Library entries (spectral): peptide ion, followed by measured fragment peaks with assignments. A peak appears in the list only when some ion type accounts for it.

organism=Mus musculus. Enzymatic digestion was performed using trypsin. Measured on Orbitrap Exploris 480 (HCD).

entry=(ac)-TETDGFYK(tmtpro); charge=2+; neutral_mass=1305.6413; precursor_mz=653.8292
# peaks
102.056 : 43 imm(E)
116.071 : 4 a1
120.081 : 22 imm(F)
136.076 : 9 imm(Y)
144.066 : 14 b1
255.098 : 62 b2-H2O
256.093 : 4 int(TDG-H2O)
273.108 : 10 b2
274.104 : 24 int(TDG)
305.214 : 11 intact tag
328.114 : 15 int(ETD-H2O)
346.125 : 5 int(ETD)
346.162 : 4 a3
356.146 : 20 b3-H2O
374.156 : 12 b3
403.147 : 8 int(ETDG)
451.320 : 81 y1
471.173 : 13 b4-H2O
489.184 : 3 b4
528.195 : 14 b5-H2O
546.205 : 10 b5
614.385 : 100 y2
761.454 : 14 y3
818.476 : 17 y4
933.503 : 7 y5
How sure: near certain

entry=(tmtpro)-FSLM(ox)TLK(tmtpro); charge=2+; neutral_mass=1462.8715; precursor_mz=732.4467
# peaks
305.215 : 25 intact tag
424.288 : 29 a1
451.321 : 56 y1
452.284 : 41 b1
511.321 : 13 a2
521.306 : 7 b2-H2O
539.317 : 42 b2
564.406 : 38 y2
624.406 : 21 a3
634.391 : 8 b3-H2O
647.445 : 2 y3-H2O
648.428 : 3 y3-NH3
652.402 : 32 b3
665.454 : 30 y3
700.447 : 100 prec-CH4SO++
735.439 : 30 b4-CH4SO
748.492 : 34 y4-CH4SO
799.437 : 11 b4
812.490 : 5 y4
836.487 : 20 b5-CH4SO
861.578 : 12 y5-CH4SO
900.485 : 11 b5
948.608 : 20 y6-CH4SO
949.571 : 14 b6-CH4SO
995.553 : 2 b6-H2O
1012.605 : 3 y6
How sure: near certain

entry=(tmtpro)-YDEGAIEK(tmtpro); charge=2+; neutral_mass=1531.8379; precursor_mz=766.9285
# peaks
136.076 : 8 imm(Y)
243.134 : 2 int(IE)
258.109 : 2 int(EGA)
302.099 : 6 int(DEG)
305.214 : 44 intact tag
371.193 : 2 int(EGAI)
373.136 : 12 int(DEGA)
440.283 : 29 a1
451.321 : 85 y1
468.278 : 40 b1
562.354 : 9 y2-H2O
580.364 : 73 y2
583.306 : 82 b2
684.354 : 13 a3
693.449 : 38 y3
712.350 : 40 b3
764.486 : 13 y4
769.372 : 47 b4
812.414 : 36 a5
821.508 : 37 y5
840.408 : 100 b5
925.499 : 13 a6
932.540 : 9 y6-H2O
950.551 : 27 y6
953.493 : 51 b6
1054.543 : 7 a7
1064.523 : 2 b7-H2O
1065.577 : 18 y7
1082.535 : 36 b7
How sure: near certain

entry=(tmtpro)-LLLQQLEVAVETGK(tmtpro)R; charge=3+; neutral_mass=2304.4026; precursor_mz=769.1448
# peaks
101.072 : 27 imm(Q)
102.056 : 6 imm(E)
112.087 : 6 imm(R-NH3)
158.093 : 6 y1-NH3
175.119 : 52 y1
227.176 : 6 int(LL)
242.150 : 14 int(LQ)
243.134 : 8 int(LE)
257.125 : 11 int(QQ)
305.214 : 48 intact tag
353.183 : 11 int(QLE-H2O)
370.208 : 9 int(LQQ)
371.193 : 6 int(QLE)
383.250 : 16 y4++
390.304 : 38 a1
418.299 : 100 b1
503.388 : 9 a2
531.384 : 92 b2
582.358 : 14 y8++
644.469 : 78 b3
664.445 : 7 y3
703.423 : 10 y10++
748.467 : 10 y4-NH3
765.493 : 27 y4
767.450 : 9 y11++
772.527 : 49 b4
822.974 : 7 y12-NH3++
831.481 : 12 y12++
877.509 : 8 y5-NH3
888.024 : 19 y13++
894.536 : 24 y5
900.587 : 39 b5
944.566 : 18 y14++
976.578 : 6 y6-NH3
993.604 : 31 y6
1013.671 : 9 b6
1047.614 : 8 y7-NH3
1064.641 : 69 y7
1142.714 : 23 b7
1163.710 : 43 y8
1241.777 : 7 b8
1274.737 : 7 y9-H2O
1292.753 : 43 y9
1405.836 : 44 y10
1515.874 : 7 y11-H2O
1516.868 : 12 y11-NH3
1533.894 : 28 y11
1644.930 : 12 y12-NH3
1661.952 : 25 y12
1775.039 : 19 y13
1888.115 : 8 y14
How sure: near certain

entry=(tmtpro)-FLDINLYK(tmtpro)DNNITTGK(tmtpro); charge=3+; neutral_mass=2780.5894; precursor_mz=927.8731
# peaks
120.081 : 11 imm(F)
136.076 : 9 imm(Y)
228.135 : 5 int(IN)
305.214 : 50 intact tag
424.288 : 23 a1
451.321 : 41 y1
452.283 : 63 b1
508.342 : 44 y2
537.376 : 4 a2
565.367 : 26 b2
609.390 : 36 y3
680.396 : 100 b3
692.433 : 3 y4-H2O
710.439 : 73 y4
711.407 : 5 int(YK(tmtpro)D)
765.487 : 7 a4
776.430 : 4 int(K(tmtpro)DNN)
793.480 : 25 b4
799.979 : 5 y9++
808.490 : 7 b8++
823.529 : 16 y5
866.005 : 16 b9++
879.534 : 3 a5
881.513 : 5 y10++
889.513 : 2 b5-H2O
907.524 : 48 b5
922.202 : 5 prec-NH3+++
923.028 : 7 b10++
937.568 : 13 y6
980.048 : 21 b11++
992.614 : 7 a6
1020.607 : 31 b6
1034.589 : 4 y7-NH3
1036.598 : 5 b12++
1051.611 : 29 y7
1155.683 : 4 a7
1165.669 : 6 y15++
1166.636 : 18 y8
1183.670 : 14 b7
1598.955 : 4 y9
How sure: near certain

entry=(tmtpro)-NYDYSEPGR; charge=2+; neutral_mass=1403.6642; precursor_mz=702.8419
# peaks
102.056 : 3 imm(E)
112.087 : 7 imm(R-NH3)
136.076 : 9 imm(Y)
155.082 : 6 int(PG)
158.093 : 10 y1-NH3
175.119 : 33 y1
215.114 : 7 y2-NH3
232.141 : 1 y2
279.098 : 3 int(YD)
305.215 : 1 intact tag
311.183 : 4 y3-H2O
312.167 : 42 y3-NH3
329.193 : 100 y3
391.263 : 1 a1
419.258 : 10 b1
440.226 : 2 y4-H2O
441.209 : 1 y4-NH3
458.236 : 3 y4
545.268 : 6 y5
554.327 : 3 a2
582.322 : 5 b2
690.321 : 4 y6-H2O
694.334 : 1 prec-NH3++
697.350 : 33 b3
708.333 : 79 y6
806.334 : 3 y7-NH3
823.361 : 5 y7
832.418 : 3 a4
860.413 : 8 b4
919.453 : 2 a5
929.434 : 4 b5-H2O
947.445 : 7 b5
986.425 : 7 y8
1048.491 : 4 a6
1058.479 : 4 b6-H2O
1076.488 : 7 b6
How sure: near certain